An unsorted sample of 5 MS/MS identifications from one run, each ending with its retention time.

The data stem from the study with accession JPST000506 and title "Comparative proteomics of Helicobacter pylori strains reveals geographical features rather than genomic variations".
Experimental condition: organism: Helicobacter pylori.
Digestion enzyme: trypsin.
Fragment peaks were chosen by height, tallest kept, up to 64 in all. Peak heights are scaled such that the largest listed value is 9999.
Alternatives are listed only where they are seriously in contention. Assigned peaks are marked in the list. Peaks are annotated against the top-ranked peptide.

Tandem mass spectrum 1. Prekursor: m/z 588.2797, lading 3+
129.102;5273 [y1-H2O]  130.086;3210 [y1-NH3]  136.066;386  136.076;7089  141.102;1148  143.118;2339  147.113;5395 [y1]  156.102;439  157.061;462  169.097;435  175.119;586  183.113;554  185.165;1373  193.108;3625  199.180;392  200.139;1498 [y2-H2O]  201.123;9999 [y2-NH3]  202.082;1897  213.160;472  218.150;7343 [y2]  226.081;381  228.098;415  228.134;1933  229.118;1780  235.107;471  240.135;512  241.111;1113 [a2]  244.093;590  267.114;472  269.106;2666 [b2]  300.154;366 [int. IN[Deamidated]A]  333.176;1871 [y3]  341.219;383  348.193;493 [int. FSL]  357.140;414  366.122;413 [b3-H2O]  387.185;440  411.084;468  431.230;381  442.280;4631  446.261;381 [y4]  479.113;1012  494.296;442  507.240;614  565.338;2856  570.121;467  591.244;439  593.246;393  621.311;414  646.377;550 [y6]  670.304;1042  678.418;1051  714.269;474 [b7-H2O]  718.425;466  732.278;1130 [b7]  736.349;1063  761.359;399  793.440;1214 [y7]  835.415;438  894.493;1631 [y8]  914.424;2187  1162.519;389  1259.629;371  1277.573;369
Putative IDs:
#1 HMDGFGSHTFSLIN[Deamidated]AK (99%)
Retention time: 70.7 min

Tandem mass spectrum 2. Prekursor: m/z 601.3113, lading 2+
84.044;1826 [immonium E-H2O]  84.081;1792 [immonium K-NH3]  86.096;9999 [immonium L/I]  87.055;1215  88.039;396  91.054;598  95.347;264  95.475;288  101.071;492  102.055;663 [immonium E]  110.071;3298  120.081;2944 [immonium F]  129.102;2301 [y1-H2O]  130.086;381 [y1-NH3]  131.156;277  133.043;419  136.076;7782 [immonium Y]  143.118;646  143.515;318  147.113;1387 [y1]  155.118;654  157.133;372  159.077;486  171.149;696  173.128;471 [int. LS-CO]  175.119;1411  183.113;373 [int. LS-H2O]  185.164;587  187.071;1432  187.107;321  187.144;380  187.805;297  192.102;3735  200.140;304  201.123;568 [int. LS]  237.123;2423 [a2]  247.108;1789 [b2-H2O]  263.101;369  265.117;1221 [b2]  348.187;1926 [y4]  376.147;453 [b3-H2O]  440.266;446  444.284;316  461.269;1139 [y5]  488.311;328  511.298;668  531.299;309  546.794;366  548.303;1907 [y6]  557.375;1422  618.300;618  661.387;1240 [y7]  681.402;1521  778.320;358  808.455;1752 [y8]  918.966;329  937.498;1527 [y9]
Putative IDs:
#1 YTEFLSLGGSK (99%)
Retention time: 68.5 min

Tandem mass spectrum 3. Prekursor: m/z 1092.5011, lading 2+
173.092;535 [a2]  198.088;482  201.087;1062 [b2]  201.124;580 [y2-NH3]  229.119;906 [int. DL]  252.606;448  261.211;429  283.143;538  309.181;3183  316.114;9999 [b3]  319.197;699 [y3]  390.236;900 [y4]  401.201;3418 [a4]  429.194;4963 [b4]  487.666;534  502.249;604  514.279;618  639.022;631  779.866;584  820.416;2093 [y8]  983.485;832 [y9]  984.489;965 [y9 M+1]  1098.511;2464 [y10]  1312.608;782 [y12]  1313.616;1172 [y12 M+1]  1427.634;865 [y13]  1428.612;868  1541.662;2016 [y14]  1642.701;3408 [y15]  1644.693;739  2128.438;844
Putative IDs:
#1 AEDLITNN[Deamidated]DVDYSTNQATAK (90%)
#2 AEDLITN[Deamidated]NDVDYSTNQATAK (10%)
The peaks do not settle the modification site.
Retention time: 13.8 min

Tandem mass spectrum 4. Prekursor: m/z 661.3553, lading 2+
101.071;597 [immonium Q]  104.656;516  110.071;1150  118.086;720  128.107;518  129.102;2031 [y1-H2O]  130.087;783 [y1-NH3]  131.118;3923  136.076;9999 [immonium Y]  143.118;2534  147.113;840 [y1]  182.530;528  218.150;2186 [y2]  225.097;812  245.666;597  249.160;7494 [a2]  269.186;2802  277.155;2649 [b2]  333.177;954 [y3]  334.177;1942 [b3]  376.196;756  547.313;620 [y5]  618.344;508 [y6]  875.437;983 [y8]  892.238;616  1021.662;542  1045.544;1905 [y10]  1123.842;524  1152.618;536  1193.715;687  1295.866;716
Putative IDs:
#1 YLGIEQATLN[Deamidated]AK (99%)
Retention time: 43.3 min

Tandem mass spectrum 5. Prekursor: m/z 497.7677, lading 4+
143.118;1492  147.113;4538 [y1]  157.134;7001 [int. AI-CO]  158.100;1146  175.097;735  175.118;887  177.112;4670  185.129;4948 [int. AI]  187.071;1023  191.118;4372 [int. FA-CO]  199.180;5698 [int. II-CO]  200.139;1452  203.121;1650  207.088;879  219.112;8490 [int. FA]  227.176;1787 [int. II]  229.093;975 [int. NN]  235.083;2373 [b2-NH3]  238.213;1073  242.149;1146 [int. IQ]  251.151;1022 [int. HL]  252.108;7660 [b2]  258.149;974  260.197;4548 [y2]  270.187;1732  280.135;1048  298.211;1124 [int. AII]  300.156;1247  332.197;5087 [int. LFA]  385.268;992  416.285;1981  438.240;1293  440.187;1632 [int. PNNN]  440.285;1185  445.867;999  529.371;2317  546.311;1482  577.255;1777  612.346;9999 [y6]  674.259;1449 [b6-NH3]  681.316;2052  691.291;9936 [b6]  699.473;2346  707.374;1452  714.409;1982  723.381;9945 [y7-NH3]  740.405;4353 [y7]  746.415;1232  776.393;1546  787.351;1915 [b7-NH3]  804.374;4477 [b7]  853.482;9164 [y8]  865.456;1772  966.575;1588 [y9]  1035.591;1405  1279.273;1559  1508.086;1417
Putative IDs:
#1 NHPNNNLFAIIQGGTHLK (99%)
Retention time: 105.2 min